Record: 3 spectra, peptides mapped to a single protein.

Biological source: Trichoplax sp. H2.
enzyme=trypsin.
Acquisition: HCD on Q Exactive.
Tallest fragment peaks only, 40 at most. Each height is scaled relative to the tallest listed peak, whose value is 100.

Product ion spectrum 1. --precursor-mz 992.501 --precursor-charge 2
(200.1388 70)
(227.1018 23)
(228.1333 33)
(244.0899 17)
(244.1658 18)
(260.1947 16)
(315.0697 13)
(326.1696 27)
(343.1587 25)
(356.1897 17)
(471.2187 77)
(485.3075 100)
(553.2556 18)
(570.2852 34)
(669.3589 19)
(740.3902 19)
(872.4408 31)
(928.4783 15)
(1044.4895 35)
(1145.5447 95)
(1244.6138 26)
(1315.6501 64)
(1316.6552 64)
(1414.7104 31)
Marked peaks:
m/z 260.1947: y2 +LK
m/z 485.3075: y5 +GPA
m/z 872.4408: y9
m/z 1044.4895: y11 +GD
m/z 1145.5447: y12 +T
m/z 1244.6138: y13 +V
m/z 1315.6501: y14 +A
m/z 1414.7104: y15 +V
m/z 228.1333: b2 +NI
m/z 356.1897: b3 +Q
m/z 471.2187: b4 +D
m/z 570.2852: b5 +V
m/z 669.3589: b6 +V
m/z 740.3902: b7 +A
m/z 553.2556: b5-NH3
m/z 200.1388: a2
m/z 244.0899: int(QD)
m/z 343.1587: int(QDV)
m/z 1316.6552: y14 isotope
Sequence: NIQDVVAVTGDGTNDGPALK
Confidence: 99%

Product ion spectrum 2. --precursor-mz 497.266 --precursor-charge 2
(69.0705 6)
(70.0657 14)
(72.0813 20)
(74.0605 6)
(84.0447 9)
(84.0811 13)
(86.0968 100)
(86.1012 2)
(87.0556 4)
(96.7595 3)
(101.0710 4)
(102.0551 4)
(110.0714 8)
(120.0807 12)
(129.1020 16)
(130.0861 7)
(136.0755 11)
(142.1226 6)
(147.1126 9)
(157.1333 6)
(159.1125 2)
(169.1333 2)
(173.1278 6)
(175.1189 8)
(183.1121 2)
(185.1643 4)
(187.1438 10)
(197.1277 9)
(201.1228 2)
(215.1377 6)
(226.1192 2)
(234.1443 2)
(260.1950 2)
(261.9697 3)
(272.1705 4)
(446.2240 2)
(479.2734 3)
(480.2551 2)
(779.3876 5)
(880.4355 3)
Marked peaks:
m/z 147.1126: y1 +K
m/z 260.1950: y2 +L
m/z 779.3876: y6
m/z 880.4355: y7 +T
m/z 215.1377: b2 +IT
m/z 129.1020: y1-H2O
m/z 130.0861: y1-NH3
m/z 197.1277: b2-H2O
m/z 187.1438: a2
m/z 74.0605: imm. T
m/z 84.0447: imm. E-H2O
m/z 84.0811: imm. K-NH3
m/z 86.0968: imm. L/I
m/z 87.0556: imm. N
m/z 102.0551: imm. E
m/z 120.0807: imm. F
Sequence: ITEENFLK
Confidence: 98%

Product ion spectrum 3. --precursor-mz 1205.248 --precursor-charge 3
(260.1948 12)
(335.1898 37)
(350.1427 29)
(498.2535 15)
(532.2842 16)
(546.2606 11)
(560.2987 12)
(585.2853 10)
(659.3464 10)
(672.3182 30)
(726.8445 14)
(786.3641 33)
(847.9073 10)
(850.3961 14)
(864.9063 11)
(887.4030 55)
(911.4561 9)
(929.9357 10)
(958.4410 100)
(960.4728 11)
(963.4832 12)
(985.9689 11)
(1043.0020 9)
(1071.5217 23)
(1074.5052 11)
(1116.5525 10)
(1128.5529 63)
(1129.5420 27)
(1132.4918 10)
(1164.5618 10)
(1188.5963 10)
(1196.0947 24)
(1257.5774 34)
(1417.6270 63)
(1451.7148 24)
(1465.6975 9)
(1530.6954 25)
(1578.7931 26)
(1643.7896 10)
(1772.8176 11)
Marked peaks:
m/z 335.1898: y3 +TSK
m/z 498.2535: y4 +Y
m/z 585.2853: y5 +S
m/z 672.3182: y6 +S
m/z 786.3641: y7 +N
m/z 887.4030: y8 +T
m/z 958.4410: y9 +A
m/z 1071.5217: y10 +I
m/z 1128.5529: y11 +G
m/z 1257.5774: y12 +E
m/z 1417.6270: y13 +C[+57.0215]
m/z 1530.6954: y14 +L
m/z 1643.7896: y15 +L
m/z 1772.8176: y16 +E
m/z 1164.5618: b10
m/z 1451.7148: b13 +LSS
m/z 864.9063: b15²⁺ +NY
m/z 985.9689: b17²⁺ +IE
m/z 350.1427: int(PHD)
m/z 546.2606: int(PHDPV)
m/z 659.3464: int(PHDPVI)
Sequence: LYPHDPVINDLSSNYIELLC[+57.0215]EGIATNSSYTSK
Confidence: 99%

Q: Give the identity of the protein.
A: Calcium-transporting ATPase (TRIADDRAFT_25320, B3RY00, Trichoplax adhaerens).

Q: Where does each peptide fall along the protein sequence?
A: LYPHDPVINDLSSNYIELLCEGIATNSSYTSK (432-463), ITEENFLK (505-512), NIQDVVAVTGDGTNDGPALK (721-740).

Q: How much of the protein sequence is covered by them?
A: The sequence coverage is 60 of 1038 residues, equal to 6%.